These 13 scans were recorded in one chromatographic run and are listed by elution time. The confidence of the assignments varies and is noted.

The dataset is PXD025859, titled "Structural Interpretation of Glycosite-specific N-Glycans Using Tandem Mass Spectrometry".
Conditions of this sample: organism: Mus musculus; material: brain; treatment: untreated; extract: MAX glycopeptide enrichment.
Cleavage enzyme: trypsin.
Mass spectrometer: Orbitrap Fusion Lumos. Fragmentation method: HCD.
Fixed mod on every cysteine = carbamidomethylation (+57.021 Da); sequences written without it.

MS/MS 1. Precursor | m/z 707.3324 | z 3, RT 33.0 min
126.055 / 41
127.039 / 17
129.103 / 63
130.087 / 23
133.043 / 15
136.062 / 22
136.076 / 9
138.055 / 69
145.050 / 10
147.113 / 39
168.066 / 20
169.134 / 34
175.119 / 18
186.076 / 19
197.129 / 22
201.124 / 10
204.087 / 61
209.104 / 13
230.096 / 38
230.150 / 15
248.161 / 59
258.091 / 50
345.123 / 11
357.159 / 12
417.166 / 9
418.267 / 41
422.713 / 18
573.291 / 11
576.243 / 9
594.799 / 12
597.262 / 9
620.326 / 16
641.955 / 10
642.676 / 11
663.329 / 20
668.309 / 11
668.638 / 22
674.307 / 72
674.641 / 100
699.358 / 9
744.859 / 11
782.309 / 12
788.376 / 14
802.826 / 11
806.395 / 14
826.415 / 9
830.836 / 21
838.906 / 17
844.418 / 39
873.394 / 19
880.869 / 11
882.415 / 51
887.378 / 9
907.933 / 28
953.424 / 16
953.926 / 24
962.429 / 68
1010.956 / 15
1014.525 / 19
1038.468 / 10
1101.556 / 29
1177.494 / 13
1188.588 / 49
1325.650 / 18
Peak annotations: y1-H2O at 129.103, y1-NH3 at 130.087, imm. C(cam) at 133.043, imm. Y at 136.076, y1 at 147.113, a2 at 169.134, b2 at 197.129, y4-NH3++ at 201.124, int(PC-CO) at 230.096, y2-H2O at 230.150, y2 at 248.161, int(PC) at 258.091, int(PCS) at 345.123, b3 at 357.159, y4 at 418.267, y8++ at 422.713, y12++ at 594.799, y6 at 620.326, y18+++ at 641.955, y13++ at 663.329, y19+++ at 674.307, y19+++ isotope at 674.641, y14++ at 744.859, y15++ at 788.376, y8-H2O at 826.415, y16++ at 838.906, y8 at 844.418, y17++ at 882.415, y18-H2O++ at 953.424, y18-NH3++ at 953.926, y18++ at 962.429, y19++ at 1010.956, y10 at 1014.525, y11 at 1101.556, y12 at 1188.588, y13 at 1325.650
Proposed sequence: VPCSTSYHSSGLHSSDGITK (99%)
Error: +5.3 ppm; Matched intensity: 67%; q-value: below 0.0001; Order taken from the database: G11-L12, H13-S14, S15-D16, G17-I18

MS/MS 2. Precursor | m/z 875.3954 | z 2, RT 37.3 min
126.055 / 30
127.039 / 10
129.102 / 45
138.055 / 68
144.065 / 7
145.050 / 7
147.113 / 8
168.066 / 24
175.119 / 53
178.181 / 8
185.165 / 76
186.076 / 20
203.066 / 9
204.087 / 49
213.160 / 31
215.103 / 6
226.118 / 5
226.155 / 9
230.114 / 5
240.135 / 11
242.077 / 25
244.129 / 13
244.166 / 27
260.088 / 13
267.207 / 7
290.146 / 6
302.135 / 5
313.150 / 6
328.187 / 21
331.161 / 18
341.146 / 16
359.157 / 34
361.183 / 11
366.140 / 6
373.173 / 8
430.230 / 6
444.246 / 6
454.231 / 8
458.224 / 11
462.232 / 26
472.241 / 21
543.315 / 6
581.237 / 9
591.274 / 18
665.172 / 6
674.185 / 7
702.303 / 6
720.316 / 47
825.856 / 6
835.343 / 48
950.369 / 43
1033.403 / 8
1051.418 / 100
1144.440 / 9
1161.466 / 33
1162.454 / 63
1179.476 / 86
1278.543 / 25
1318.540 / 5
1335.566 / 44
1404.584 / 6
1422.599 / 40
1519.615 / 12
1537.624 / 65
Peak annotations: y1 at 175.119, a2 at 185.165, int(DS) at 203.066, b2 at 213.160, int(VD) at 215.103, int(SGV-H2O) at 226.118, int(QT) at 230.114, int(DSG-H2O) at 242.077, int(SGV) at 244.129, int(DSG) at 260.088, y2 at 290.146, int(VDS) at 302.135, b3 at 328.187, int(VDSG) at 359.157, y3 at 361.183, a5 at 444.246, b5-H2O at 454.231, y4 at 462.232, b5 at 472.241, y10-H2O++ at 581.237, y5 at 591.274, y6-H2O at 702.303, y6 at 720.316, y7 at 835.343, y8 at 950.369, y9-H2O at 1033.403, y9 at 1051.418, y10-H2O at 1161.466, y10-NH3 at 1162.454, y10 at 1179.476, y11 at 1278.543, y12-NH3 at 1318.540, y12 at 1335.566, y13-H2O at 1404.584, y13 at 1422.599, y14-H2O at 1519.615, y14 at 1537.624
Proposed sequence: IVDSGVQTDDEETADR (99%)
Error: +3.5 ppm; Matched intensity: 70%; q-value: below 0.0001; Order taken from the database: I1-V2

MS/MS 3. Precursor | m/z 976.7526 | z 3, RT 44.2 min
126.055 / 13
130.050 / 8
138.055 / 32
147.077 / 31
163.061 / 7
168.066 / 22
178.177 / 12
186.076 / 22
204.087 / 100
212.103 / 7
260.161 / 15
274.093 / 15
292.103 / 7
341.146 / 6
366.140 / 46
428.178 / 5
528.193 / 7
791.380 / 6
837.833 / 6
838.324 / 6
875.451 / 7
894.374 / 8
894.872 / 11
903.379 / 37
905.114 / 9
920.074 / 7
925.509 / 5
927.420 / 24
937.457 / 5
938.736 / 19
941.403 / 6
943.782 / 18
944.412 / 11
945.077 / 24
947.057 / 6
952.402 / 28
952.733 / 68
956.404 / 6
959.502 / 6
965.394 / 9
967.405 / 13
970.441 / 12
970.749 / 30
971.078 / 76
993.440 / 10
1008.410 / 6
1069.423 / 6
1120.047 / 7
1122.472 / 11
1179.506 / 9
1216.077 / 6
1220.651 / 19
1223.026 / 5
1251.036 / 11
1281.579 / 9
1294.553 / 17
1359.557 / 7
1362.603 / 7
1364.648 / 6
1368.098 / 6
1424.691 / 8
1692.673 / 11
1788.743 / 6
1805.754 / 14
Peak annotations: b2 at 212.103, b3 at 341.146, b4 at 428.178, y7 at 791.380, y25+++ at 938.736, prec-H2O+++ at 970.749, prec-NH3+++ at 971.078, y9 at 993.440, y17++ at 1008.410, b19++ at 1069.423, y19++ at 1122.472, y22++ at 1251.036, y23++ at 1294.553
Proposed sequence: NPESGSIEVEHCHGECISDTQVCGAR (90%)
Error: +4.3 ppm; Matched intensity: 21%; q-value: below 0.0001; Order taken from the database: G5-I7, E8-V9, E10-I17, S18-D19, T20-R26

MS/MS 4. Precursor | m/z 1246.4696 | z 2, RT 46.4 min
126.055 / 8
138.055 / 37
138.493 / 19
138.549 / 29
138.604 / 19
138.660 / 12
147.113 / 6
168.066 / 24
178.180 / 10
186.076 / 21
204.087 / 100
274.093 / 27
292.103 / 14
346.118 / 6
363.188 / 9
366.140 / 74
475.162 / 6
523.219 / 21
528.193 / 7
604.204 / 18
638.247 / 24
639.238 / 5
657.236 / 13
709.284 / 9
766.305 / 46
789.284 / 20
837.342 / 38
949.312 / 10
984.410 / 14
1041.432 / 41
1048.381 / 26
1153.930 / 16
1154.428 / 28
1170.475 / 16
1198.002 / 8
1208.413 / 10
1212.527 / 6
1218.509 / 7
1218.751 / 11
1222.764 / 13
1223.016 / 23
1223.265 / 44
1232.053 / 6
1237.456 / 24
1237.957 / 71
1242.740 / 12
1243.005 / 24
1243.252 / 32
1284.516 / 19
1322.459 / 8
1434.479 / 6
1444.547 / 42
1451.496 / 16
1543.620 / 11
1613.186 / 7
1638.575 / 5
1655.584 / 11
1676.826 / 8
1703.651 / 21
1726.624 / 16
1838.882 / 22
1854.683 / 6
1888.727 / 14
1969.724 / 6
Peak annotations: y1 at 147.113, b3 at 346.118, y3 at 363.188, b4 at 475.162, y4 at 523.219, b5 at 604.204, y5 at 638.247, y6 at 709.284, y7 at 766.305, b7 at 789.284, y8 at 837.342, b8 at 949.312, y9 at 984.410, y10 at 1041.432, b9 at 1048.381, y20++ at 1153.930, y20++ isotope at 1154.428, y11 at 1170.475, b10 at 1208.413, prec-H2O++ at 1237.456, prec-NH3++ at 1237.957, y12 at 1284.516, b11 at 1322.459, b12-NH3 at 1434.479, y13 at 1444.547, b12 at 1451.496, y14 at 1543.620, b14-NH3 at 1638.575, b14 at 1655.584, y15 at 1703.651, b15 at 1726.624, b17 at 1854.683, y17 at 1888.727, b18 at 1969.724
Proposed sequence: GQCEEGQCVCNEGFAGADCSEK (99%)
Error: +4.1 ppm; Matched intensity: 50%; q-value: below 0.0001; Order taken from the database: G1-Q2, G6-Q7, S20-E21

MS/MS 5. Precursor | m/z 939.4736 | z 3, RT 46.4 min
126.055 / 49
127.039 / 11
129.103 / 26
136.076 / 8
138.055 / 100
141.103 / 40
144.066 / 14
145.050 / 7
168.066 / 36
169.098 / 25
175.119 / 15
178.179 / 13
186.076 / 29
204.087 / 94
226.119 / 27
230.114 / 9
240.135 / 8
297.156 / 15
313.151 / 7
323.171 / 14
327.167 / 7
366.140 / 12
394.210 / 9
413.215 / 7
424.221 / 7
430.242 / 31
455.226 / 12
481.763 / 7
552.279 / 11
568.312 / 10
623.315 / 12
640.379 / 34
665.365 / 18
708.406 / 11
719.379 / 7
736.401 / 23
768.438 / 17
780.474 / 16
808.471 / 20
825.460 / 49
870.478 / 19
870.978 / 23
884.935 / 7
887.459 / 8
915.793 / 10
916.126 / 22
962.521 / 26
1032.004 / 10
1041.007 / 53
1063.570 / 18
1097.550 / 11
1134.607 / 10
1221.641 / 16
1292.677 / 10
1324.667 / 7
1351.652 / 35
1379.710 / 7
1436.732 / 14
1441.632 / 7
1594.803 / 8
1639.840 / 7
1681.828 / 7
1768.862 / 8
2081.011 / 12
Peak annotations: a2 at 141.103, b2 at 169.098, y1 at 175.119, int(PQ) at 226.119, int(QT) at 230.114, int(PSGA) at 313.151, int(PPQ) at 323.171, int(PQT) at 327.167, b4 at 394.210, y4-NH3 at 413.215, int(PPQT) at 424.221, y4 at 430.242, int(PQTQ) at 455.226, y10++ at 481.763, int(PPQTQ) at 552.279, int(PQTQL) at 568.312, b6 at 623.315, y6 at 640.379, int(PPQTQL) at 665.365, a7 at 708.406, b7-NH3 at 719.379, b7 at 736.401, y8 at 768.438, y9 at 825.460, y20++ at 884.935, y30+++ at 915.793, y30+++ isotope at 916.126, y10 at 962.521, y24-H2O++ at 1032.004, y24++ at 1041.007, y11 at 1063.570, y25++ at 1097.550, y12 at 1134.607, y13 at 1221.641, y14 at 1292.677, y29++ at 1324.667, y15 at 1379.710, y16 at 1436.732, y18 at 1594.803, y19 at 1681.828, y20 at 1768.862, y24 at 2081.011
Proposed sequence: APPQTQLPSGASSGTGSASATHGGAPLPGTR (99%)
Error: +5.0 ppm; Matched intensity: 55%; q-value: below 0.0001; Order taken from the database: P3-Q4, T5-Q6, P8-A11, G14-T15, G24-A25, P26-L27, P28-T30

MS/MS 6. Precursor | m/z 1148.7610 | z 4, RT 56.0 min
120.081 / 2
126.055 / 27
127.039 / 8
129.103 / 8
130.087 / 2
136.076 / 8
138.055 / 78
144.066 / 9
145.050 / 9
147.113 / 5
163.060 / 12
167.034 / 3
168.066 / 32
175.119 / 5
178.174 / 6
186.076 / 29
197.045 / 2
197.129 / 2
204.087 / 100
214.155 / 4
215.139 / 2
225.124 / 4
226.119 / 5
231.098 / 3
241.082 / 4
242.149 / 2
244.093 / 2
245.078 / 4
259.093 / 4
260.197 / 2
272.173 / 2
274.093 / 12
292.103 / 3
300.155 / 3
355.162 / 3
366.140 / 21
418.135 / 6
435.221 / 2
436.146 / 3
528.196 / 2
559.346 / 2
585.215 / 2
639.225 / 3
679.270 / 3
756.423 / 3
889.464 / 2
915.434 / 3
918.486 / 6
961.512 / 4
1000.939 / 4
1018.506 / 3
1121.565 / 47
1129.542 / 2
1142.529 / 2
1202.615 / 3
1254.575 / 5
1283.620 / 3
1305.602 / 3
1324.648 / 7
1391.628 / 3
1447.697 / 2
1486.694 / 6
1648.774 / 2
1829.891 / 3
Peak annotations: y1-H2O at 129.103, y1-NH3 at 130.087, imm. Y at 136.076, y1 at 147.113, a2 at 214.155, b2-NH3 at 225.124, b2 at 242.149, y16++ at 915.434, y22++ at 1254.575, y12 at 1447.697, y16 at 1829.891
Proposed sequence: QISYNCSDLDQSNVTEETPEGEEHPVADTENKENEVEEVK (60%); or none of these (40%)

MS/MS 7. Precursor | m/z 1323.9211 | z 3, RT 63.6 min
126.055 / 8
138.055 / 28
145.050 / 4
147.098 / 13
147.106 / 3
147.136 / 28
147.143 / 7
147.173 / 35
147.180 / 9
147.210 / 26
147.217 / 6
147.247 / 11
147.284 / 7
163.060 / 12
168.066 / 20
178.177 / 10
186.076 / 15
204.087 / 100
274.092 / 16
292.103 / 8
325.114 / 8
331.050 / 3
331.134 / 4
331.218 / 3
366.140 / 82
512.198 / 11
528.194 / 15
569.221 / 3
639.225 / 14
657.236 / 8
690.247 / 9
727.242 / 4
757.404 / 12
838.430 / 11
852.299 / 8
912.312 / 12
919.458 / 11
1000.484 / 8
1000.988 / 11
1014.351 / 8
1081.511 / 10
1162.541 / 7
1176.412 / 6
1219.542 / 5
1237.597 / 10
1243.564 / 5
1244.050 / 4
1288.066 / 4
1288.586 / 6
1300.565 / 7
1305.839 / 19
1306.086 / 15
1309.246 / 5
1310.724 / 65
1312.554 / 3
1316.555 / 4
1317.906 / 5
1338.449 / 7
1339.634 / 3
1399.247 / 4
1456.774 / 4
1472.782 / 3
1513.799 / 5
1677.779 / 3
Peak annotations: b7-H2O at 727.242, b23++ at 1316.555, prec-H2O+++ at 1317.906, y29++ at 1677.779
Proposed sequence: AQDADDESAYAVQYRPEAEEYTEQAEAEHVEAAQR (60%); or none of these (40%)

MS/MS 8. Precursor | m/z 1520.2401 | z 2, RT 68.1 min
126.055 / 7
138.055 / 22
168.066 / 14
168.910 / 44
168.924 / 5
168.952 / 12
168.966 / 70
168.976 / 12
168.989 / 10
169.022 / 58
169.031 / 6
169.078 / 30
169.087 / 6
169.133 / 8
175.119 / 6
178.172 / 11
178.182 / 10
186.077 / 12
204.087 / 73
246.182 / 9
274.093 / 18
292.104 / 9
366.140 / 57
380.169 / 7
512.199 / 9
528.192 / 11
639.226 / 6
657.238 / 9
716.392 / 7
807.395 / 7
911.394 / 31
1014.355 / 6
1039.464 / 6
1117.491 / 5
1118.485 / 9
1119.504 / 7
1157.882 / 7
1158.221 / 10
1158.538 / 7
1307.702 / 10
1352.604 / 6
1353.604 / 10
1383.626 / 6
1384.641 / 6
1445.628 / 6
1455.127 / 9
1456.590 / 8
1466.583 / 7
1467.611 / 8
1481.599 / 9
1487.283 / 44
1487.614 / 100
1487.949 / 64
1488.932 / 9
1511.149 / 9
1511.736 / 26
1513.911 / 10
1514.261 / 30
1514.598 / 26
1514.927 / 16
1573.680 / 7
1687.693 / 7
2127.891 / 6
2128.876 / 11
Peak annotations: y1 at 175.119, y6 at 716.392, prec-NH3++ at 1511.736
Proposed sequence: AVQHLQTISNLSENQASEEEDELGELR (60%); or AEIRPQEGRGGAGVSKAEICPWEGQGGSR (10%); or none of these (30%)

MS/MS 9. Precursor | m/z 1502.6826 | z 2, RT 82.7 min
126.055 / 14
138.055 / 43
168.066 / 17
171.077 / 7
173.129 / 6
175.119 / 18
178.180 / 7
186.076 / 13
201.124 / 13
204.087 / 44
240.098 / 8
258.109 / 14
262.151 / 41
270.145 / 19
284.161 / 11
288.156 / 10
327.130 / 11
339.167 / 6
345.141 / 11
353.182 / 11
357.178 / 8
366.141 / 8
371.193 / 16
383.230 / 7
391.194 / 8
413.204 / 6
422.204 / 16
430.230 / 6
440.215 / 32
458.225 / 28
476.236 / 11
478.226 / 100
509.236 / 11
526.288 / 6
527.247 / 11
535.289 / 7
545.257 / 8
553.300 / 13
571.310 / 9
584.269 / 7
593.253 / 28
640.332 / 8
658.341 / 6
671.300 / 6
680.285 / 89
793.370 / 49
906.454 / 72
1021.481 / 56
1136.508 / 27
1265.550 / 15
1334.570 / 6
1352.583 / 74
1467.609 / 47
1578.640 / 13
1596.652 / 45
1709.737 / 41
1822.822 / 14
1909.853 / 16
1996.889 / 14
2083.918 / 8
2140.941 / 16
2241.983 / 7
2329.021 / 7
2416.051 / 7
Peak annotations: a2 at 173.129, y1 at 175.119, b2 at 201.124, y2 at 262.151, int(SSL-H2O) at 270.145, b3-H2O at 284.161, int(SSL) at 288.156, b4-H2O at 371.193, y3 at 391.194, b5-H2O at 458.225, b5 at 476.236, y4 at 478.226, b6-H2O at 571.310, y5 at 593.253, b7-H2O at 658.341, y6 at 680.285, y7 at 793.370, y8 at 906.454, y9 at 1021.481, y10 at 1136.508, y11 at 1265.550, y12-H2O at 1334.570, y12 at 1352.583, y13 at 1467.609, y14-H2O at 1578.640, y14 at 1596.652, y15 at 1709.737, y16 at 1822.822, y17 at 1909.853, y18 at 1996.889, y19 at 2083.918, y20 at 2140.941, y21 at 2241.983, y22 at 2329.021, y23 at 2416.051
Proposed sequence: LSTSSLSSTGSSSLLEDSEDDLLSDSESR (90%)
Error: -0.7 ppm; Matched intensity: 72%; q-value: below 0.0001; Order taken from the database: L1-S2, T3-S5

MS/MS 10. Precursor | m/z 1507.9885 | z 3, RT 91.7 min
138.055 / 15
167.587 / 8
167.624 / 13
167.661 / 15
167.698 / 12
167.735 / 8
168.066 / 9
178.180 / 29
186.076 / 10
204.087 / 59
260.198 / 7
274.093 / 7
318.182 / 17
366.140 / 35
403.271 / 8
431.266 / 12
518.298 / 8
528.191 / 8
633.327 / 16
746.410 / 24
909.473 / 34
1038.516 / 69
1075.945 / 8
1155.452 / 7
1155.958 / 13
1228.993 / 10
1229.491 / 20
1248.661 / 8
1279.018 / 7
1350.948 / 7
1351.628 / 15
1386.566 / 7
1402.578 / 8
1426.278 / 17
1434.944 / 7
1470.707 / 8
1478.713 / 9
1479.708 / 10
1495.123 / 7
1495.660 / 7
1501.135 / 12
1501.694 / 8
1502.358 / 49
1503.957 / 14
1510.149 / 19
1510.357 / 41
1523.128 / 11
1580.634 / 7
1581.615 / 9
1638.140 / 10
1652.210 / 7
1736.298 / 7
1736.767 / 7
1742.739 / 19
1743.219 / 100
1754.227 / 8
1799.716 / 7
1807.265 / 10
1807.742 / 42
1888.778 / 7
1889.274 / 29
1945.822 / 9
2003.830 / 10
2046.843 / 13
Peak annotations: y2 at 260.198, b3 at 318.182, a4 at 403.271, b4 at 431.266, b5 at 518.298, b6 at 633.327, b7 at 746.410, b8 at 909.473, b9 at 1038.516, y19++ at 1155.452, y19++ isotope at 1155.958, y20++ at 1228.993, y20++ isotope at 1229.491, b11 at 1248.661, b13 at 1478.713, b13 isotope at 1479.708, y30++ at 1742.739, y32++ at 1888.778, y32++ isotope at 1889.274
Proposed sequence: FVAISDLYEPIDDGSESQVFCSCSYDATTHFETTCNDIK (90%)
Error: +4.2 ppm; Matched intensity: 31%; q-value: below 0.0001; Order taken from the database: F1-A3, P10-I11, G14-V19, C21-D37, I38-K39

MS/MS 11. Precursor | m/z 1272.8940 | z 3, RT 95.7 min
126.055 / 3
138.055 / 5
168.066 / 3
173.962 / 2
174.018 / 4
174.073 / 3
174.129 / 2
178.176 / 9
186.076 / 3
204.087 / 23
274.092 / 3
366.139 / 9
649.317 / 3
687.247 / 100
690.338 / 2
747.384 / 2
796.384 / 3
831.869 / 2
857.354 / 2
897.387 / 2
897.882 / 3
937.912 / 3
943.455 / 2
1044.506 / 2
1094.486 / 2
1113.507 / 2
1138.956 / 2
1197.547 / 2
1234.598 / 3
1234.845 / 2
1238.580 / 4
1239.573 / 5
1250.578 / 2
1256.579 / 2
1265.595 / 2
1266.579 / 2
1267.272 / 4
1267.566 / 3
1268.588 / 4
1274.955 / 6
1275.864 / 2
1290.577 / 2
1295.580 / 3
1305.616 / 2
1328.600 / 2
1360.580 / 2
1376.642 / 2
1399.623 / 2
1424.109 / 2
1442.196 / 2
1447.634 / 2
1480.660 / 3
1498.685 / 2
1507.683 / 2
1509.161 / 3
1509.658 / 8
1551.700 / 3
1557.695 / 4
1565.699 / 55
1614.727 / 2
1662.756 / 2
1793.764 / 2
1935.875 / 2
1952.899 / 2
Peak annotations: y6 at 687.247, b14++ at 831.869, y8 at 857.354, b16++ at 937.912, b24++ at 1424.109, b25++ at 1480.660, b26++ at 1509.161, b26++ isotope at 1509.658, b27++ at 1565.699, b14 at 1662.756
Proposed sequence: FWHDSDAVLGHFSYPDPSQWTDEELGIPPDDED (60%); or none of these (40%)

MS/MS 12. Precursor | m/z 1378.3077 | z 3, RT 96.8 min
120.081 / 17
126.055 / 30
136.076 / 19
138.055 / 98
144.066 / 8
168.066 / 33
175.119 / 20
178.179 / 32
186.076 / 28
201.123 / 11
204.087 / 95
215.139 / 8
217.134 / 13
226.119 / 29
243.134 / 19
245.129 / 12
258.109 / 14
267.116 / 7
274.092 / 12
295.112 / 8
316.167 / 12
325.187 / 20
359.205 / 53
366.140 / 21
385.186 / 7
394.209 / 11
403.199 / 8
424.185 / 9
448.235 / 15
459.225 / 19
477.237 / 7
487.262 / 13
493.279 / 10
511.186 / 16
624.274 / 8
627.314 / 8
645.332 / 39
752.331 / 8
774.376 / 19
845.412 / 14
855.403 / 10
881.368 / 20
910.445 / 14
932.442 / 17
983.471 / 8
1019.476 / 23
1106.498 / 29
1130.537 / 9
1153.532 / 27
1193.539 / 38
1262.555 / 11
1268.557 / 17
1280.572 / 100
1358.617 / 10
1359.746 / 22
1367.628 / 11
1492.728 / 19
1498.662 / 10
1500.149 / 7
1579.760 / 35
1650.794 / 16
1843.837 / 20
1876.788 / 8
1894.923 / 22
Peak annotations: imm. F at 120.081, imm. Y at 136.076, y1 at 175.119, int(SL) at 201.123, int(PF-CO) at 217.134, int(QP) at 226.119, int(PF) at 245.129, int(QE) at 258.109, a2 at 267.116, b2 at 295.112, int(PFA) at 316.167, y3 at 359.205, int(NAAQ) at 385.186, int(PFAS) at 403.199, y4 at 487.262, b4 at 511.186, b5 at 624.274, y6 at 645.332, b6 at 752.331, y7 at 774.376, y8 at 845.412, b7 at 881.368, y9 at 932.442, y10 at 1019.476, y12 at 1193.539, y13-H2O at 1262.555, y13 at 1280.572, y15 at 1492.728, y16 at 1579.760, y17 at 1650.794, y19 at 1894.923
Proposed sequence: MYTDIQEPMLNAAQEQFGGNPFASLVSSSSSAEGTQPSR (99%)
Error: +5.4 ppm; Matched intensity: 48%; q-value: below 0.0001; Order taken from the database: M1-Y2, T3-D4, P8-N20, P21-F22, L25-V26, G34-T35, P37-S38

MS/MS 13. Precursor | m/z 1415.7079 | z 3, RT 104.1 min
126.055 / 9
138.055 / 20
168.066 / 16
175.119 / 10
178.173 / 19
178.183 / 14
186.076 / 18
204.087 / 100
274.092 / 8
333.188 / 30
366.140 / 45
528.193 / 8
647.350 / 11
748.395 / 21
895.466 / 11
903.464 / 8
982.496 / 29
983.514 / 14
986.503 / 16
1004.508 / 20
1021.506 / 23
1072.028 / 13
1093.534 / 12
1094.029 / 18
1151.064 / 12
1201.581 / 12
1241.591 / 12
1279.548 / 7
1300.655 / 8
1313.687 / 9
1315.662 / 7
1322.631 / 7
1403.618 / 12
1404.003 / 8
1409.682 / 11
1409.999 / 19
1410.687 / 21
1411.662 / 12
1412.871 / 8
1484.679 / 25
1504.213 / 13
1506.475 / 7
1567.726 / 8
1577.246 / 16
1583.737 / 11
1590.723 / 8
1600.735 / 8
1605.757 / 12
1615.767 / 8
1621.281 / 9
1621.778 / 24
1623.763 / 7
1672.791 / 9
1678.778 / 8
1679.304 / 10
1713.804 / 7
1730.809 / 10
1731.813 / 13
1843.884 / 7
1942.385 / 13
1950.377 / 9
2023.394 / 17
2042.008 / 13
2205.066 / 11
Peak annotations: y1 at 175.119, y3 at 333.188, y6 at 647.350, y7 at 748.395, y8 at 895.466, b9 at 903.464, y9 at 982.496, b10-H2O at 986.503, b10 at 1004.508, y18++ at 1021.506, y19++ at 1072.028, y21++ at 1151.064, y22++ at 1201.581, y11 at 1241.591, b13 at 1300.655, prec-H2O+++ at 1409.682, prec-NH3+++ at 1409.999, y13 at 1484.679, y14 at 1583.737, b15 at 1615.767, y29++ at 1621.281, y29++ isotope at 1621.778, b16 at 1730.809, b16 isotope at 1731.813, b17 at 1843.884, y18 at 2042.008
Proposed sequence: LLCSITGGTTPAQWEDITGTTPLTFVNECVSFTTNVSAR (90%)
Error: +14.4 ppm; Matched intensity: 41%; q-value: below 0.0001; Order taken from the database: L1-T9, P11-Q13, W14-E15, G19-T20, P22-F25, N27-E28, C29-V30, T34-V36, S37-A38